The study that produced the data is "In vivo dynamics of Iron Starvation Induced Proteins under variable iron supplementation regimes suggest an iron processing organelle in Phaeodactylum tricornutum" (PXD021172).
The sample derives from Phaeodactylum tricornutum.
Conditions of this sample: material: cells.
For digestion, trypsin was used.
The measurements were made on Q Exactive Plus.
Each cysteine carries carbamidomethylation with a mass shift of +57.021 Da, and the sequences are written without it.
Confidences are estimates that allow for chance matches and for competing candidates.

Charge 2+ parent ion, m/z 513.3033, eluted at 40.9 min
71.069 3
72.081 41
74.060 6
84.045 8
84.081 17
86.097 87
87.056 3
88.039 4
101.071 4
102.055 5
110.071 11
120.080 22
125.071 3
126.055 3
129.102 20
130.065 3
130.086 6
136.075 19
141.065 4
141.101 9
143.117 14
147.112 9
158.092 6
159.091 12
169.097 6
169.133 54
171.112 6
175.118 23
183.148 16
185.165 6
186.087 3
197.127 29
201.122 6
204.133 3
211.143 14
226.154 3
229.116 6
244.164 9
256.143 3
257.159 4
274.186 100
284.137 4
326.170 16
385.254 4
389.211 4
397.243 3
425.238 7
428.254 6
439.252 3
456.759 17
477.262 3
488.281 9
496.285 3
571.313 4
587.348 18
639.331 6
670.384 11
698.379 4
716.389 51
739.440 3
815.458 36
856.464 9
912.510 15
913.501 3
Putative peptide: IPVEVVDVR
Certainty: near certain, 99%
Molecular formula: C46H80N12O14; Precursor mass error: +0.3 ppm; Explained intensity: 69%; Cleavages seen: 8 of 8; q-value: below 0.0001; Source protein: SLC26A/SulP transporter domain-containing protein (PHATRDRAFT_45325, B7FXA6); Measured neutral mass: 1024.592 Da
Explained peaks: y1 (175.118) | y2 (274.186) | y3 (389.211) | y4 (488.281) | y5 (587.348) | y6 (716.389) | y7 (815.458) | y8 (912.510) | y8++ (456.759) | b2 (211.143) | b4 (439.252) | y1-NH3 (158.092) | y2-NH3 (257.159) | y6-H2O (698.379) | a2 (183.148) | internal PV-CO (169.133) | internal PV (197.127) | internal VE-CO (201.122) | internal VE (229.116) | internal PVE (326.170) | internal PVEV (425.238) | internal PVEVVD (639.331) | V immonium (72.081) | E-H2O immonium (84.045) | L/I immonium (86.097) | D immonium (88.039) | E immonium (102.055)